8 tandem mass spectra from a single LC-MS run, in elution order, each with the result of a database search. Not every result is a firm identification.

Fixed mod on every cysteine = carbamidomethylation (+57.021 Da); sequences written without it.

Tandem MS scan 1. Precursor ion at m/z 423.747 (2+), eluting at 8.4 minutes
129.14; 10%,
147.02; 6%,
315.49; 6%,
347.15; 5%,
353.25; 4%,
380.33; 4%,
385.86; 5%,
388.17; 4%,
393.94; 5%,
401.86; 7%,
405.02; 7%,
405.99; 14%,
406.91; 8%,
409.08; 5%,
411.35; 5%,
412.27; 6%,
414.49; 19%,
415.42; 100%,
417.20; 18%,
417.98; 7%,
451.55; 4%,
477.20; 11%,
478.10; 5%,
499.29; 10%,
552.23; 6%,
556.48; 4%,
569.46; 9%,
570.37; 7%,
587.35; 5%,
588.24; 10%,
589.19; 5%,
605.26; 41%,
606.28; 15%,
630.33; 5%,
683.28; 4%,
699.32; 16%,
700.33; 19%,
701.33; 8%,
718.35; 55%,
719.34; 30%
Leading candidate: KLQAQMK 0.98
Assignments: {"718.35": "y6", "605.26": "y5", "719.34": "y6 M+1", "414.49": "parent-H2O^2", "700.33": "b6", "606.28": "y5 M+1", "405.99": "y3", "477.20": "y4", "129.14": "y1-H2O", "588.24": "y5-NH3", "147.02": "y1", "552.23": "b5-NH3", "589.19": "y5-NH3 M+1", "478.10": "y4 M+1", "683.28": "b6-NH3", "353.25": "b3-NH3", "388.17": "y3-H2O"}

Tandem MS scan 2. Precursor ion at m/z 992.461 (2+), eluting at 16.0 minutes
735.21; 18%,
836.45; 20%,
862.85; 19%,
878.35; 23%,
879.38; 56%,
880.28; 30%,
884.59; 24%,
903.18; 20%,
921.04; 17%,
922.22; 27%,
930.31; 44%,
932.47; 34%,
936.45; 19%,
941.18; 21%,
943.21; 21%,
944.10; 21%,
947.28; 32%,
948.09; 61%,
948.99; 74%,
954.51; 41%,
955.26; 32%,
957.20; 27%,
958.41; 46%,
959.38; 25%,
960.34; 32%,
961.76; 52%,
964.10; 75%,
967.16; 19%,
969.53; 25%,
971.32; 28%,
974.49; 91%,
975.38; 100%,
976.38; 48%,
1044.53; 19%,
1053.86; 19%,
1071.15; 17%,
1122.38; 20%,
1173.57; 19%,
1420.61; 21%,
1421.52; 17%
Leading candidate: IIHEAGYSEEECKQYK 0.55
Assignments: {"879.38": "y14^2", "1420.61": "y11", "1421.52": "y11 M+1"}

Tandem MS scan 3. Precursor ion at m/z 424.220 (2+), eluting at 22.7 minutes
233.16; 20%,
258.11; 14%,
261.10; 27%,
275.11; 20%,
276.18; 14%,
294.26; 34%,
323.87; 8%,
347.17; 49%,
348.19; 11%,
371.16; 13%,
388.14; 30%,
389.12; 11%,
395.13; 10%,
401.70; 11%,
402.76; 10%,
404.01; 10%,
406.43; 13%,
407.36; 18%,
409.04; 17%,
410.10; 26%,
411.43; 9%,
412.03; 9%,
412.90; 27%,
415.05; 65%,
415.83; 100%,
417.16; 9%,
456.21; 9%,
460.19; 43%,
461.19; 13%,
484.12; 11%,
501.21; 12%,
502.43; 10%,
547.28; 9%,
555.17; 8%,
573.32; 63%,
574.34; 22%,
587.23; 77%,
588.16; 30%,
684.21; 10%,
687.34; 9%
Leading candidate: CNLLAEK 0.95
Assignments: {"415.05": "parent-H2O^2", "573.32": "y5", "347.17": "y3", "460.19": "y4", "388.14": "b3", "574.34": "y5 M+1", "275.11": "b2", "258.11": "b2-NH3 or y2-H2O", "371.16": "b3-NH3", "461.19": "y4 M+1", "501.21": "b4", "389.12": "b3 M+1", "687.34": "y6"}

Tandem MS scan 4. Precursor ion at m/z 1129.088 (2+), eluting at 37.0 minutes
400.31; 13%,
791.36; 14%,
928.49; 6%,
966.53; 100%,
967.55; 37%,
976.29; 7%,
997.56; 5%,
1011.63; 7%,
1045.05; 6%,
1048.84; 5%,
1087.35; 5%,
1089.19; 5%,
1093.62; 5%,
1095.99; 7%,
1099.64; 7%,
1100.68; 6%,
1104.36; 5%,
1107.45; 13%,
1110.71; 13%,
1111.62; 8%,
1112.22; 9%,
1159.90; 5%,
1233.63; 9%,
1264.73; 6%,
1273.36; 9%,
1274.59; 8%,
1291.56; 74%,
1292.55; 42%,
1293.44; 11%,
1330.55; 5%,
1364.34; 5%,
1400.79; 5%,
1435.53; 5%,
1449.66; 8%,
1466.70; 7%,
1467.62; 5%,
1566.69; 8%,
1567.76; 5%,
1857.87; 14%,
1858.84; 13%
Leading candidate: APFFRGDQEKDPLLQDKPR 0.90
Assignments: {"966.53": "y8", "1291.56": "b11", "1292.55": "b11 M+1", "967.55": "y8 M+1", "1857.87": "b16", "791.36": "b7", "400.31": "y3", "1858.84": "b16 M+1", "1449.66": "y12-NH3", "1466.70": "y12", "1045.05": "y17^2", "1467.62": "y12 M+1", "1093.62": "y18^2"}

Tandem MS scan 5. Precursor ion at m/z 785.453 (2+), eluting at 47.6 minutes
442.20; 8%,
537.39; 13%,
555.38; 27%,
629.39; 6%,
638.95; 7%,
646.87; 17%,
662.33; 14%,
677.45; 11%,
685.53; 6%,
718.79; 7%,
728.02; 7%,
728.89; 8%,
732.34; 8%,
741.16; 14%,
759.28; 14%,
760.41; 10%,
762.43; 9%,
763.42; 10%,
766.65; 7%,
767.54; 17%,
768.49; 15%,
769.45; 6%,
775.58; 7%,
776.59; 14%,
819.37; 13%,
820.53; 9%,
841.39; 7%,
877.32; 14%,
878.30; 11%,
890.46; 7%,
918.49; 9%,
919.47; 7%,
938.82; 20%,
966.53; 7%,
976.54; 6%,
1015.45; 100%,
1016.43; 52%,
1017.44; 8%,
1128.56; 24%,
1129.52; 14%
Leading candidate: no peptide assigned

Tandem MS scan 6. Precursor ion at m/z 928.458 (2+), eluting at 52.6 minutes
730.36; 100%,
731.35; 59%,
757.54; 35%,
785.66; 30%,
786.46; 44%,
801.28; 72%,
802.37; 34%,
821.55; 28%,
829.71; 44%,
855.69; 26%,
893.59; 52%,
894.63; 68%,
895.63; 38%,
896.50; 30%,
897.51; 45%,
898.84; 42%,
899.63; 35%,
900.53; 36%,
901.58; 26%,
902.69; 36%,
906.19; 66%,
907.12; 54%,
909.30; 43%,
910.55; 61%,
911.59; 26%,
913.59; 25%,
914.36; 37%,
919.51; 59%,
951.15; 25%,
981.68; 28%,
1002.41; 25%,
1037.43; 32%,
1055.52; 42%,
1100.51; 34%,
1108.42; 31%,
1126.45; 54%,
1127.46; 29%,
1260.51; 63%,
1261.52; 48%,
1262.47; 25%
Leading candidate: VGEGPGVCWLAPEQTAGK 0.90
Assignments: {"730.36": "y7", "801.28": "y8", "1260.51": "y11", "731.35": "y7 M+1", "919.51": "parent-H2O^2", "1126.45": "b11", "1261.52": "y11 M+1", "1055.52": "b10", "914.36": "y9", "757.54": "y14^2", "802.37": "y8 M+1", "1100.51": "y10", "1127.46": "b11 M+1"}

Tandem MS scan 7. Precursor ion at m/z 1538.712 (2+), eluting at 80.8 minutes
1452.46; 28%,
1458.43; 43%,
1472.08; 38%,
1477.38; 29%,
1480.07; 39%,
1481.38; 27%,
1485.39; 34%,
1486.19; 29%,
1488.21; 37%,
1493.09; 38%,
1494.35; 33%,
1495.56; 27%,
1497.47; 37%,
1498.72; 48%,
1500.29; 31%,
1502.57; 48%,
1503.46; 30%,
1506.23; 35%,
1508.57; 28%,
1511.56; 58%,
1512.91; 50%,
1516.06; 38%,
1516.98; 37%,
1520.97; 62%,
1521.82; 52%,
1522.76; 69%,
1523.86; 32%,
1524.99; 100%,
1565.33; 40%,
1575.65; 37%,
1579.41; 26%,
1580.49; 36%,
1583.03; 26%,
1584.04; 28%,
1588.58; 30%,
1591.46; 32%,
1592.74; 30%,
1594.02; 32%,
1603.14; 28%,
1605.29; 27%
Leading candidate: unidentified

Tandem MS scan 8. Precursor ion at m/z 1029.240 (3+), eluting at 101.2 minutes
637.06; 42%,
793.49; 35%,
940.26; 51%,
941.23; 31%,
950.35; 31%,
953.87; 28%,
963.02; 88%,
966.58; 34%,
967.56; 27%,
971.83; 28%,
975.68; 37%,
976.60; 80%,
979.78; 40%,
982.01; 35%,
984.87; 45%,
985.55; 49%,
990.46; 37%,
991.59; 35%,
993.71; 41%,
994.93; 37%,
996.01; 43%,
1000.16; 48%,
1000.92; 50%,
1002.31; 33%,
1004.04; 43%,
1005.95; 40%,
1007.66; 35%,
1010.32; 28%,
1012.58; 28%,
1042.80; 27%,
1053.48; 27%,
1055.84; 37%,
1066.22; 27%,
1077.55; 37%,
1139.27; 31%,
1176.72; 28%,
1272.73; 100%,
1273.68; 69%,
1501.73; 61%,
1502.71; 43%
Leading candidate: unidentified

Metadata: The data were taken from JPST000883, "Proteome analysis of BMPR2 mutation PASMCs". Organism of origin: Mus musculus. Recorded for this sample: material: pulmonary artery smooth muscle cells; genotype: BMPR2 mutant, PERK conditional knockout; treatment: hypoxia. Protease for the digest: trypsin. Instrument: Orbitrap Fusion ETD. Fragment tolerance: 0.5 m/z.